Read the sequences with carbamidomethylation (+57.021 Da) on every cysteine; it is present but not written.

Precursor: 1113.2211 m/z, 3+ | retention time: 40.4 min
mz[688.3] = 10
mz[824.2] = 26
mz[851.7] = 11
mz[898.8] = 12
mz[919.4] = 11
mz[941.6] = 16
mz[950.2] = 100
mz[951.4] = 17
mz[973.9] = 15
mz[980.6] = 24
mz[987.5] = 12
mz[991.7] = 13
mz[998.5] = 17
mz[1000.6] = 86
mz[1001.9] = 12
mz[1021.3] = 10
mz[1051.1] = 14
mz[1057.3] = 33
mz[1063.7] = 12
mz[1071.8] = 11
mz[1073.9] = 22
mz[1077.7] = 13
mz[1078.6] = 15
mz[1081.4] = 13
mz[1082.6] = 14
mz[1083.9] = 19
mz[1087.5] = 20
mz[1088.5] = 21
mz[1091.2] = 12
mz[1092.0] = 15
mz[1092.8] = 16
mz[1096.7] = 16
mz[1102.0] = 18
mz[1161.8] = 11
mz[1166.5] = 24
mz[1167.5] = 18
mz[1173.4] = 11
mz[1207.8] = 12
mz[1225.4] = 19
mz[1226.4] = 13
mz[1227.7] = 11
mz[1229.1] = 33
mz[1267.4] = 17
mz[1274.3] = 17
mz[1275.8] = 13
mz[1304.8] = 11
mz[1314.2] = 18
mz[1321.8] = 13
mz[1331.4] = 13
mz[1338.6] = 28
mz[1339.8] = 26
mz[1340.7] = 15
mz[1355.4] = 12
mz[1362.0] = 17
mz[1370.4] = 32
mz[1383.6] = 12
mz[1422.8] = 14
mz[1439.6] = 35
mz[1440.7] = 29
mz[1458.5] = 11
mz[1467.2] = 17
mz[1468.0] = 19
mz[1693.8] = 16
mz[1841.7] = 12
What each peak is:
mz,ion
688.3,y7
950.2,y19^2
1000.6,y20^2
1057.3,y21^2
1166.5,y11
1167.5,y11+i
1225.4,b13
1226.4,b13+i
1338.6,b14
1339.8,b14+i
1370.4,y27^2
1439.6,b15
1440.7,b15+i
1467.2,b30^2
1841.7,y18
Possible peptides: {"AAGAQTVLGLDDLLTGPVDGSGYN[Deamidated]AEYGLLGSNK": "strong, 85%"}
Mods: deamidation on N24; Error: +1.6 ppm; Share of listed intensity explained: 39%; Backbone bonds with an ion: 8 of 33; Measured neutral mass: 3336.641 Da

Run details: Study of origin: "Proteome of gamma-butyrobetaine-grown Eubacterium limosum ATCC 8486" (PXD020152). The sample material stems from Eubacterium limosum. Sample details: strain: ATCC 8486; genome: CP019962.1; material: cells; treatment: gamma-butyrobetaine as growth substrate; dose: 50 mM; medium: defined anaerobic low salt medium. The peptides come from proteins digested with trypsin. Source instrument: Orbitrap Fusion. The fragment scans are low resolution (about ±0.5 m/z).